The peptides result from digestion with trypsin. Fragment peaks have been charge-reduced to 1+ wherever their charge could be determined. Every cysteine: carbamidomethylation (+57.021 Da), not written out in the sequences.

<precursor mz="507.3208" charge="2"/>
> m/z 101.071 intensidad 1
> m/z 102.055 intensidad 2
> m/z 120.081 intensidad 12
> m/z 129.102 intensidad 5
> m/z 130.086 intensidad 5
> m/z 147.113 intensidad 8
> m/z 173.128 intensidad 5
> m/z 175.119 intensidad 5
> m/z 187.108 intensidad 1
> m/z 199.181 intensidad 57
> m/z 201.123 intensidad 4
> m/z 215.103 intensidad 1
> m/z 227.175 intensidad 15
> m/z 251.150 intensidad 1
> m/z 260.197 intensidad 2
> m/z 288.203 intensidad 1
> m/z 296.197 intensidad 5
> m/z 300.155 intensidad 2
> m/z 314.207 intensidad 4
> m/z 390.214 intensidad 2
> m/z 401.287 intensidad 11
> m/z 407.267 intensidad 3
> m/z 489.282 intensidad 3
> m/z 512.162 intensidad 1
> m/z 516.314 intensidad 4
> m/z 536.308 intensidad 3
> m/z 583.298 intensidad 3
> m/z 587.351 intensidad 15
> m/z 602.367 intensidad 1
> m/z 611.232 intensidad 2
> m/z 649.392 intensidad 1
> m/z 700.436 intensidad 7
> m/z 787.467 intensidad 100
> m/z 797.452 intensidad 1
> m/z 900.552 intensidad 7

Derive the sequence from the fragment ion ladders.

Neutral mass 1012.627 Da (precursor m/z 507.3208, 2+).

y ions, from the C-terminus, starting at water plus a proton (19.018):
y1 175.119: +156.101 = R
y2 288.203: +113.084 = L/I
y3 401.287: +113.084 = L/I
y4 516.314: +115.027 = D
y5 587.351: +71.037 = A
y6 700.436: +113.085 = L/I
y7 787.467: +87.031 = S
y8 900.552: +113.085 = L/I
MH+ minus the last y ion: 113.08 = L/I

b ladder, starting at 1.007 for a proton, read from the N-terminus:
b2 227.175: +226.168 = perhaps L/I + L/I
b3 314.207: +87.032 = S

We match the spectrum to IISIADLIR, calculated mass 1012.628 Da. The steps do not tell L from I, so the letters chosen there are not shown by the ladders.

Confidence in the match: 0.99
Explained peaks:
m/z 175.119: y1
m/z 288.203: y2
m/z 401.287: y3
m/z 516.314: y4
m/z 587.351: y5
m/z 700.436: y6
m/z 787.467: y7
m/z 900.552: y8
m/z 227.175: b2
m/z 314.207: b3
m/z 296.197: b3-H2O
m/z 199.181: a2
m/z 173.128: int IS-CO
m/z 201.123: int IS
m/z 300.155: int IAD